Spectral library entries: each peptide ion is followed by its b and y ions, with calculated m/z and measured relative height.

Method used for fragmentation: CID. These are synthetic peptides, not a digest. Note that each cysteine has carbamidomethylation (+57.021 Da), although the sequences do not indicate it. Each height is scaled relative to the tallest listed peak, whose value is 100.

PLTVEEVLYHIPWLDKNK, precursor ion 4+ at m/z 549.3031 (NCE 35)
195.129,"2" (y3 2+)
211.144,"12" (b2)
252.642,"1" (y4 2+)
261.156,"3" (y2)
300.836,"3" (y7 3+)
309.184,"2" (y5 2+)
312.192,"4" (b3)
389.251,"4" (y3)
411.260,"4" (b4)
438.572,"14" (y10 3+)
450.751,"14" (y7 2+)
476.266,"20" (y11 3+)
504.278,"20" (y4)
507.293,"15" (y8 2+)
509.289,"49" (y12 3+)
540.303,"22" (b5)
575.822,"27" (y9 2+)
591.314,"10" (b10 2+)
595.317,"4" (y14 3+)
617.362,"12" (y5)
628.340,"18" (y15 3+)
645.352,"1" (b16 3+)
647.856,"6" (b11 2+)
657.354,"73" (y10 2+)
662.023,"100" (y16 3+)
669.345,"23" (b6)
683.367,"9" (b17 3+)
696.382,"5" (b12 2+)
699.717,"18" (y17 3+)
713.896,"62" (y11 2+)
763.430,"22" (y12 2+)
768.414,"17" (b7)
789.422,"8" (b13 2+)
803.441,"2" (y6)
827.951,"24" (y13 2+)
881.498,"6" (b8)
892.473,"75" (y14 2+)
900.494,"19" (y7)
903.477,"3" (b15 2+)
942.007,"9" (y15 2+)
992.531,"2" (y16 2+)
1013.578,"2" (y8)
1294.704,"2" (b11)

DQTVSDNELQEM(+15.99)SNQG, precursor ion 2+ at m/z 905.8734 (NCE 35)
318.141,"1" (y3)
345.140,"6" (b3)
405.173,"12" (y4)
444.209,"28" (b4)
531.241,"9" (b5)
552.208,"26" (y5)
646.268,"15" (b6)
681.251,"60" (y6)
760.311,"16" (b7)
809.309,"88" (y7)
889.353,"62" (b8)
922.393,"38" (y8)
1002.437,"46" (b9)
1051.436,"15" (y9)
1130.496,"63" (b10)
1165.479,"15" (y10)
1259.539,"31" (b11)
1280.506,"22" (y11)
1367.538,"100" (y12)
1406.574,"37" (b12)
1466.606,"6" (y13)
1493.606,"7" (b13)
1607.649,"12" (b14)

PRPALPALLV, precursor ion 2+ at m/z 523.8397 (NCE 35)
231.170,"7" (y2)
254.161,"2" (b2)
352.216,"5" (b7 2+)
408.758,"56" (b8 2+)
465.300,"100" (b9 2+)
475.313,"3" (y9 2+)
512.344,"8" (y5)
535.335,"12" (b5)
703.425,"7" (b7)
793.518,"2" (y8)
816.509,"29" (b8)
929.593,"4" (b9)
949.619,"4" (y9)

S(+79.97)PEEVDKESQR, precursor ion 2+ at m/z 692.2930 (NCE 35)
390.210,"5" (y3)
495.746,"10" (y8 2+)
519.252,"4" (y4)
523.144,"2" (b4)
560.267,"36" (y9 2+)
605.237,"3" (b10 2+)
608.794,"100" (y10 2+)
622.212,"7" (b5)
647.347,"17" (y5)
737.239,"3" (b6)
762.374,"4" (y6)
861.442,"5" (y7)
990.485,"8" (y8)
994.377,"1" (b8)

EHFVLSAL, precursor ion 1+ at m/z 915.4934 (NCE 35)
267.109,"2" (b2)
414.177,"26" (b3)
502.324,"2" (y5)
513.246,"29" (b4)
626.330,"73" (b5)
649.392,"8" (y6)
713.362,"46" (b6)
784.399,"100" (b7)
786.451,"3" (y7)

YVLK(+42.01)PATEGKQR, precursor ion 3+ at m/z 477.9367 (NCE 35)
263.139,"11" (b2)
443.741,"13" (y8 2+)
528.793,"11" (y9 2+)
546.329,"2" (b4)
585.336,"100" (y10 2+)
634.870,"3" (y11 2+)
886.474,"4" (y8)

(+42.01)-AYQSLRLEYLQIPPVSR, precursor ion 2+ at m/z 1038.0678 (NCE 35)
361.219,"7" (y3)
405.177,"4" (b3)
458.272,"5" (y4)
492.209,"8" (b4)
502.264,"1" (b8 2+)
536.811,"14" (y9 2+)
555.325,"100" (y5)
601.332,"1" (y10 2+)
605.293,"4" (b5)
657.874,"2" (y11 2+)
668.409,"19" (y6)
735.925,"6" (y12 2+)
760.909,"3" (b12 2+)
761.394,"22" (b6)
792.467,"10" (y13 2+)
796.468,"14" (y7)
835.983,"11" (y14 2+)
857.962,"9" (b14 2+)
874.478,"12" (b7)
900.012,"7" (y15 2+)
907.496,"4" (b15 2+)
909.552,"25" (y8)
951.012,"3" (b16 2+)
981.544,"11" (y16 2+)
1003.521,"73" (b8)
1072.615,"84" (y9)
1166.584,"20" (b9)
1201.658,"23" (y10)
1279.668,"17" (b10)
1314.742,"41" (y11)
1407.727,"52" (b11)
1470.843,"2" (y12)
1520.811,"90" (b12)
1617.864,"2" (b13)
1813.985,"3" (b15)
1901.017,"12" (b16)

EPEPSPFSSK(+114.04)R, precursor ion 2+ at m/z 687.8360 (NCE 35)
227.103,"3" (b2)
356.145,"3" (b3)
417.257,"9" (y2)
418.225,"15" (y6 2+)
453.198,"1" (b4)
461.741,"5" (y7 2+)
504.289,"37" (y3)
510.267,"100" (y8 2+)
540.230,"2" (b5)
574.788,"14" (y9 2+)
591.321,"39" (y4)
623.315,"18" (y10 2+)
637.283,"3" (b6)
738.389,"10" (y5)
835.442,"91" (y6)
871.383,"2" (b8)
922.474,"7" (y7)
958.415,"1" (b9)
1019.527,"23" (y8)
1148.569,"2" (y9)
1200.553,"1" (b10)
1245.622,"1" (y10)

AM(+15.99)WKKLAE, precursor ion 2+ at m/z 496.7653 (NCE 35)
148.060,"6" (y1)
219.080,"32" (b2)
331.178,"1" (b5 2+)
332.182,"4" (y3)
387.720,"40" (b6 2+)
405.159,"7" (b3)
423.239,"48" (b7 2+)
460.277,"22" (y4)
461.247,"42" (y7 2+)
533.254,"3" (b4)
588.372,"23" (y5)
661.349,"11" (b5)
774.451,"100" (y6)
845.470,"13" (b7)

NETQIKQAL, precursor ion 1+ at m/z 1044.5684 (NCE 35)
345.140,"3" (b3)
459.293,"31" (y4)
473.199,"17" (b4)
572.377,"13" (y5)
586.283,"66" (b5)
700.435,"4" (y6)
714.378,"12" (b6)
801.483,"21" (y7)
842.437,"100" (b7)
913.474,"96" (b8)
930.525,"3" (y8)